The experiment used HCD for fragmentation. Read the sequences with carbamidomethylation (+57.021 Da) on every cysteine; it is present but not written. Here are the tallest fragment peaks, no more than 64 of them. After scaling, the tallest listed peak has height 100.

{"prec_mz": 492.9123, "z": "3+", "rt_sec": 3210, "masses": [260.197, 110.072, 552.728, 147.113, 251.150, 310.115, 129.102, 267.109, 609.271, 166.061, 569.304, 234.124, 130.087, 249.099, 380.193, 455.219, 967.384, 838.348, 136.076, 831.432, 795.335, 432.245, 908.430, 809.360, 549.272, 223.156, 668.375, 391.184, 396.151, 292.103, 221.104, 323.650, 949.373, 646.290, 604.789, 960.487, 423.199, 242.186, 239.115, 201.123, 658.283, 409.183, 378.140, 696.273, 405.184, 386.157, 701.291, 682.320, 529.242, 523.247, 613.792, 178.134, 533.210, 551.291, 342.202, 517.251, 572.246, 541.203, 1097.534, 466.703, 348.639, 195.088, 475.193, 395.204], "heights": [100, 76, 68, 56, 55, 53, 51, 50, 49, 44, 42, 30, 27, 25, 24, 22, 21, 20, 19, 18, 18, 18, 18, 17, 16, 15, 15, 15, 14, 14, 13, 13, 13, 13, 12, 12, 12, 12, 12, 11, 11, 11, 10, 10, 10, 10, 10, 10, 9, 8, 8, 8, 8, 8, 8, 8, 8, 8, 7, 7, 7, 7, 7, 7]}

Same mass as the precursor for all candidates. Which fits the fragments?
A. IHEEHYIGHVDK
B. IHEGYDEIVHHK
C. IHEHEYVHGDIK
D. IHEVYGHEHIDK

C

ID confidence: secure, 99%
Identified fragments:
y1: 147.113
y2: 260.197
y4: 432.245
y5: 569.304
y6: 668.375
y7: 831.432
y8: 960.487
y9: 1097.534
y9^2: 549.272
y10^2: 613.792
y11^2: 682.320
y11^3: 455.219
b2: 251.150
b3: 380.193
b4: 517.251
b5: 646.290
b5^2: 323.650
b6: 809.360
b6^2: 405.184
b7: 908.430
b8^2: 523.247
b10^2: 609.271
y1-H2O: 129.102
y1-NH3: 130.087
y2-H2O: 242.186
y5-H2O: 551.291
y10-H2O^2: 604.789
a2: 223.156
internal HG: 195.088
internal HE-CO: 239.115
internal HE-H2O: 249.099
internal HE: 267.109
internal HGD: 310.115
internal EHE-H2O: 378.140
internal EHE: 396.151
internal VHGD: 409.183
internal HGDI: 423.199
internal HEYV: 529.242
internal HEHE: 533.210
imm(H): 110.072
imm(Y): 136.076